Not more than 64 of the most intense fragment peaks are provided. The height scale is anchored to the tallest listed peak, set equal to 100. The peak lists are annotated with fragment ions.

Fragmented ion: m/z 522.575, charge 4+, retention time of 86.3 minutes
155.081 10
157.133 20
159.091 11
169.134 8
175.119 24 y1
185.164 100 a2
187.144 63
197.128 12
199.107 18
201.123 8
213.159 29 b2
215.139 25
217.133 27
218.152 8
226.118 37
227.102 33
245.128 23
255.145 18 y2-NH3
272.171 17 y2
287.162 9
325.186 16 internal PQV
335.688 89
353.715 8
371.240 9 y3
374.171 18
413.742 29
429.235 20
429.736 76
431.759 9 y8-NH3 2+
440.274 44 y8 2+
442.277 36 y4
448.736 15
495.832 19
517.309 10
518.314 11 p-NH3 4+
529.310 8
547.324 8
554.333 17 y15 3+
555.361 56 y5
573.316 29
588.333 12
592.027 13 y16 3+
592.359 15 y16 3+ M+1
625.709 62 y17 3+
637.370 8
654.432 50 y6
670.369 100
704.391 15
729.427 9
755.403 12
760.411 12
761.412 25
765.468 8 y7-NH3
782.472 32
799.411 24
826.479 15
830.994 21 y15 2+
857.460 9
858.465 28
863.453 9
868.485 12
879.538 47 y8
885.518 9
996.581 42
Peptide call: VITLTGRPELKPQVIAVPR
Posterior probability: 99%
PTMs: none; Chemical formula: C95H167N27O25; Calculated monoisotopic mass: 2086.2626 Da; Intensity explained: 37%; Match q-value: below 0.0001; Protein's organism: Ruegeria pomeroyi; Observed mass: 2086.271 Da; Residues whose order the peaks leave open: V1-I2, T5-K11, P12-Q13

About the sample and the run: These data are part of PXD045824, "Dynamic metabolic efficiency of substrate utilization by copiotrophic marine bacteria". Organisms in this study: Alteromonas macleodii and Ruegeria pomeroyi DSS-3. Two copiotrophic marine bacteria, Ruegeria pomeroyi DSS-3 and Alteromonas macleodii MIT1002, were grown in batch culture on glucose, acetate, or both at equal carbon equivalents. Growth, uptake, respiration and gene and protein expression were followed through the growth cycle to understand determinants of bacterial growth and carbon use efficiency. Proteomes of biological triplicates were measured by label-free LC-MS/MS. The sample: strain: DSS-3; material: cells; medium: acetate. Enzymatic digestion was performed using trypsin. Spectrometer: Orbitrap Fusion.